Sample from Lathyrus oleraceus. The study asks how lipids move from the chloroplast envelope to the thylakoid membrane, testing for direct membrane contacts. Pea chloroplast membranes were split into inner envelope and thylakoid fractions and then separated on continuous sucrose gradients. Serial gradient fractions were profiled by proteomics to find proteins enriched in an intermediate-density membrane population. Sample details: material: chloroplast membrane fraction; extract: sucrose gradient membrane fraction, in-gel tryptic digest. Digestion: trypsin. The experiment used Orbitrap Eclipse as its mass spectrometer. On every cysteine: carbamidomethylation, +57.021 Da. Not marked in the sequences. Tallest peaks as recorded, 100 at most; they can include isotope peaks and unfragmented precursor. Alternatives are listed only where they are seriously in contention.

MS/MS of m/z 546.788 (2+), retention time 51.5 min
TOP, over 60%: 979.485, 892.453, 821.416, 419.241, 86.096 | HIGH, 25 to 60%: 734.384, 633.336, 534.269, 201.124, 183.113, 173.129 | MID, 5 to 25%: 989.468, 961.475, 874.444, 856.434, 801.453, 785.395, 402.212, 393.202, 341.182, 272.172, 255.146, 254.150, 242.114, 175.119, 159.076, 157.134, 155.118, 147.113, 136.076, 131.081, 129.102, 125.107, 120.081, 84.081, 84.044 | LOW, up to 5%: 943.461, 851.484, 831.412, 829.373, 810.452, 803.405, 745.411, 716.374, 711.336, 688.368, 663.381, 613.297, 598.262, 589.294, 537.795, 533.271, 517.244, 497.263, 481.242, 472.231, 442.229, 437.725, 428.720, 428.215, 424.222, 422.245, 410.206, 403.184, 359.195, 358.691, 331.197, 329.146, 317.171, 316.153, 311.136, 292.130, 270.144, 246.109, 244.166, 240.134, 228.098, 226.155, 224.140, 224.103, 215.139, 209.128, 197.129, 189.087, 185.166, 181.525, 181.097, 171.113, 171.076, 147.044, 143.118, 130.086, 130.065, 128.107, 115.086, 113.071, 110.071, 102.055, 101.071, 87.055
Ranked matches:
#1 LSASTVDFPR - near certain
Modified residues: none; Elemental formula: C48H77N13O16; Calculated mass: 1091.5611 Da; Explained intensity: 69%; Backbone bonds with an ion: 8 of 9
Fragment ions:
* 86.096 = L/I immonium
* 120.081 = F immonium
* 131.081 = internal SA-CO
* 159.076 = internal SA
* 171.076 = internal ST-H2O
* 173.129 = a2
* 175.119 = y1
* 183.113 = b2-H2O
* 189.087 = internal ST
* 201.124 = b2
* 228.098 = internal SAS-H2O
* 244.166 = a3
* 246.109 = internal SAS
* 254.150 = b3-H2O
* 255.146 = y2-NH3
* 272.172 = y2
* 316.153 = internal TVD
* 317.171 = y5 2+
* 341.182 = b4-H2O
* 358.691 = y6-H2O 2+
* 359.195 = internal ASTV
* 402.212 = y3-NH3
* 403.184 = internal STVD
* 419.241 = y3
* 437.725 = y8-H2O 2+
* 442.229 = b5-H2O
* 481.242 = y9-H2O 2+
* 517.244 = y4-NH3
* 534.269 = y4
* 633.336 = y5
* 716.374 = y6-H2O
* 734.384 = y6
* 874.444 = y8-H2O
* 892.453 = y8
* 961.475 = y9-H2O
* 979.485 = y9